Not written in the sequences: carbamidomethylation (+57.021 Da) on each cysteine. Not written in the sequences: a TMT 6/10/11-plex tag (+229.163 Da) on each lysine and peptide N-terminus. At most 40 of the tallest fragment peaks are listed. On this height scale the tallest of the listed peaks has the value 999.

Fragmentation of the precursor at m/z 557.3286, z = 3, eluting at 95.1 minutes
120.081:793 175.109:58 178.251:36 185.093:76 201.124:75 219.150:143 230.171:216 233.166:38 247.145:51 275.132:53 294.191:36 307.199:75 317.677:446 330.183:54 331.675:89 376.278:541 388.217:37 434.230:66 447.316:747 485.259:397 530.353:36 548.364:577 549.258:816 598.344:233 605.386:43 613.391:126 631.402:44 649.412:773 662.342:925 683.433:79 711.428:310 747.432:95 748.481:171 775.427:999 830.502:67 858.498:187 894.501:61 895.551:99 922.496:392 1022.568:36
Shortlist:
#1 GM[Oxidation]DIIFVTTAK (prob. 99%)
Mass error: +6.8 ppm
Share of listed intensity explained: 87%
Bond coverage: 9 of 10
Organism: Desulfitobacterium hafniense
Assigned peaks: 120.08 immonium F, 201.12 internal VT, 219.15 internal FV-CO, 230.17 cleaved tag, 247.15 internal FV, 376.28 y(1), 434.23 b(2), 447.32 y(2), 485.26 b(3)-CH4SO, 530.35 y(3)-H2O, 548.36 y(3), 549.26 b(3), 598.34 b(4)-CH4SO, 631.40 y(4)-H2O, 649.41 y(4), 662.34 b(4), 711.43 b(5)-CH4SO, 747.43 a(5), 748.48 y(5), 775.43 b(5), 858.50 b(6)-CH4SO, 894.50 a(6), 895.55 y(6), 922.50 b(6)

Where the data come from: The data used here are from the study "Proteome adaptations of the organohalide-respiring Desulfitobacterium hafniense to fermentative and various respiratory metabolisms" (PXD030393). In terms of species, the sample is from Desulfitobacterium hafniense DCB-2. The sample: strain: DCB-2; material: cells; extract: OFF-Gel peptide fraction; fraction: 08. Digestion was done with trypsin. Mass spectrometer Orbitrap Fusion Lumos, fragmentation HCD.